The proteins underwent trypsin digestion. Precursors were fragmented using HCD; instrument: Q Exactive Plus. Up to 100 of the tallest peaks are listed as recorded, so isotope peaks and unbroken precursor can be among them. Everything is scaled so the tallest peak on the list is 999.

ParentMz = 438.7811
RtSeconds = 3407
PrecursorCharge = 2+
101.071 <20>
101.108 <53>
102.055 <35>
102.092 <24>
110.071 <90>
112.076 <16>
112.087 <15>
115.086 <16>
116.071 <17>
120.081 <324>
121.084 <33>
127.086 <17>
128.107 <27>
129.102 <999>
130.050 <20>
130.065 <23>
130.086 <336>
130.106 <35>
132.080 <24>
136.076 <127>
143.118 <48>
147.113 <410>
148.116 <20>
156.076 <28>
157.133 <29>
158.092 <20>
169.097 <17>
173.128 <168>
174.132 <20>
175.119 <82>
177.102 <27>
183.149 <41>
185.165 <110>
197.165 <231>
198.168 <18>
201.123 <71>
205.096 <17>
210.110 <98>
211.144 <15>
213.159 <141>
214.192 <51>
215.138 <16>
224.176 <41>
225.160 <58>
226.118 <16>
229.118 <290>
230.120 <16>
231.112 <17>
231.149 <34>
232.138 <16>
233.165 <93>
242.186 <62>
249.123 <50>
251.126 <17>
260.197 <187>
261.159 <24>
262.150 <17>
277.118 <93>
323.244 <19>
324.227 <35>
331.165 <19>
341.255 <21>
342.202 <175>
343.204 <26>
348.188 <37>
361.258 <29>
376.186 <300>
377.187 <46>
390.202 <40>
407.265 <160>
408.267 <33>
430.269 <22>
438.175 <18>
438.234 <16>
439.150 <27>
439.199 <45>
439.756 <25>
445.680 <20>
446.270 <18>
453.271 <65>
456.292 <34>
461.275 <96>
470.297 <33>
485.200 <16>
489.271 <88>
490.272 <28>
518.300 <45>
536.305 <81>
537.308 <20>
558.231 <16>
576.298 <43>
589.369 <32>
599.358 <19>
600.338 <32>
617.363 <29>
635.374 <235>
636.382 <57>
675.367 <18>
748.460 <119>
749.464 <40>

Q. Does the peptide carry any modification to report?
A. No modification to report.

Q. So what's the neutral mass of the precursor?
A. The calculation (m/z − 1.00728) × 2 returns 875.548 Da.

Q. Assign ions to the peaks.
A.
147.113 → y1
260.197 → y2
407.265 → y3
536.305 → y4
635.374 → y5
748.460 → y6
242.186 → b2
341.255 → b3
470.297 → b4
617.363 → b5
129.102 → y1-H2O
130.086 → y1-NH3
518.300 → y4-H2O
224.176 → b2-H2O
225.160 → b2-NH3
323.244 → b3-H2O
324.227 → b3-NH3
453.271 → b4-NH3
599.358 → b5-H2O
600.338 → b5-NH3
101.108 → a1
214.192 → a2
589.369 → a5
430.269 → parent-NH3++
342.202 → internal IVE
376.186 → internal VEF
390.202 → internal EFI
489.271 → internal IVEF
102.055 → immonium E
120.081 → immonium F
121.084 → immonium F isotope
148.116 → y1 isotope
343.204 → internal IVE isotope
377.187 → internal VEF isotope
408.267 → y3 isotope
490.272 → internal IVEF isotope
537.308 → y4 isotope
636.382 → y5 isotope
749.464 → y6 isotope

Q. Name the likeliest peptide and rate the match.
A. KIVEFIK (prob. 0.99)